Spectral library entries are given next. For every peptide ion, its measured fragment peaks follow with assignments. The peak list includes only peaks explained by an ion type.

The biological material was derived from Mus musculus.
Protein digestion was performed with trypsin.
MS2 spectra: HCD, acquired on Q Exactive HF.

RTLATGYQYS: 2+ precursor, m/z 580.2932
136.076, 100 (immonium Y)
159.076, 3 (internal-TG)
187.144, 13 (internal-TL-CO)
215.139, 6 (internal-TL)
251.103, 4 (y2-H2O)
269.113, 11 (y2)
272.170, 5 (b5++)
291.670, 6 (b6-H2O++)
292.128, 3 (internal-YQ)
379.161, 3 (y3-H2O)
442.276, 4 (b4)
543.327, 4 (b5)
600.347, 22 (b6)
735.414, 7 (a7)
763.409, 17 (b7)
863.473, 14 (a8)
891.469, 25 (b8)
Match probability: 95%